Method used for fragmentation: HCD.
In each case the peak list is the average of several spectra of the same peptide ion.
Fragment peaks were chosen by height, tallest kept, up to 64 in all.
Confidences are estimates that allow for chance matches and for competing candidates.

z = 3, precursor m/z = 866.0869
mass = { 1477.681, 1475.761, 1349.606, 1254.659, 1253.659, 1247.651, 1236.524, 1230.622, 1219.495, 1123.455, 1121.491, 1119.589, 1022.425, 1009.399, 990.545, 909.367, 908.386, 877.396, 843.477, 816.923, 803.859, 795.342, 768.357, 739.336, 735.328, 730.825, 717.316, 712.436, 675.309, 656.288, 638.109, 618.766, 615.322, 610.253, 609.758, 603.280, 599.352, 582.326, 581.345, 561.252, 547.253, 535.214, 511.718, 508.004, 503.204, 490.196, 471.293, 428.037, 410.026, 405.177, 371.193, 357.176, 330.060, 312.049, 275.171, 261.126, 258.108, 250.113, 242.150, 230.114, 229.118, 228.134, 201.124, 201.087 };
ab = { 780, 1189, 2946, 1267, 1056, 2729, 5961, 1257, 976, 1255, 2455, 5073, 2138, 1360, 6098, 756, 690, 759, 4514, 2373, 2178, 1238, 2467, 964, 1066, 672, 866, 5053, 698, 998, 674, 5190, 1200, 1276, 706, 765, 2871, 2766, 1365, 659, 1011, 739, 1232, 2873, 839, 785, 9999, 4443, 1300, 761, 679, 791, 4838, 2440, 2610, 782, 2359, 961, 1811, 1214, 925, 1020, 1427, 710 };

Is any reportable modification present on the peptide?
Nope.

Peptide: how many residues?
The peptide is 24 residues long.

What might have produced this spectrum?
INGGEHADNNVDIQEFMIQPVGAK
Chance of being right: 99%

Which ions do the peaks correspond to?
201.12 = y2-NH3, 228.13 = b2, 229.12 = internal-DI, 230.11 = internal-QE-CO, 242.15 = internal-IQ, 258.11 = internal-QE, 275.17 = y3, 357.18 = internal-DIQ, 371.19 = internal-IQE, 405.18 = internal-QEF, 471.29 = y5, 503.20 = b10-NH3++, 511.72 = b10++, 561.25 = b11++, 582.33 = y6-NH3, 599.35 = y6, 609.76 = b12-H2O++, 610.25 = b12-NH3++, 615.32 = y11-H2O++, 618.77 = b12++, 675.31 = b13++, 712.44 = y7, 730.83 = b14-NH3++, 739.34 = b14++, 795.34 = b15-NH3++, 803.86 = b15++, 843.48 = y8, 877.40 = b16++, 908.39 = b9, 990.55 = y9, 1022.43 = b10, 1119.59 = y10, 1121.49 = b11, 1219.50 = b12-NH3, 1230.62 = y11-NH3, 1236.52 = b12, 1247.65 = y11, 1349.61 = b13, 1475.76 = y13

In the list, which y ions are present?
y3, y5, y6, y7, y8, y9, y10, y11 and y13.

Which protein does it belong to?
Enolase (eno, P0A6P9), residues 154 to 177.